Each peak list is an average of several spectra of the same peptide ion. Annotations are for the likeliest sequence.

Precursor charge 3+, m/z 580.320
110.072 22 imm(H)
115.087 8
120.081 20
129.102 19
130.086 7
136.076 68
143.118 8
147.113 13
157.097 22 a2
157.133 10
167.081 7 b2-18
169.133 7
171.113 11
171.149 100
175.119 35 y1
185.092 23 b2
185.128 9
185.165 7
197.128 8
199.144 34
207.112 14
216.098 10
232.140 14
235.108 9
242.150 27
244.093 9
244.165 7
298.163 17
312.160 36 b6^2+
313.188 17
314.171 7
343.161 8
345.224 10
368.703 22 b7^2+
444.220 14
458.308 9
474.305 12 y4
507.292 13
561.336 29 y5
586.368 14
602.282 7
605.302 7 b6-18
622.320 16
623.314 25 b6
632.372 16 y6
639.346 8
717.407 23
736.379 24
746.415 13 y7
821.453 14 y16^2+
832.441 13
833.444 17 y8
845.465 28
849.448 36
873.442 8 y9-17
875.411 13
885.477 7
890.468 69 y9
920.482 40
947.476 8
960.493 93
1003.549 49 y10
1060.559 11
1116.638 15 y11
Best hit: PSISTHLLGSNASSVIR
Confidence in the match: very strong
Modified residues: none
Share of listed intensity explained: 34%
Backbone bonds with an ion: 11 of 16
Source protein: Universal stress protein UP12 (uspG, P39177)
Position in protein: 116-132
Organism: Escherichia coli
Order taken from the database: I3-H6, S14-I16

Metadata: organism=Escherichia coli. Fragmented by HCD.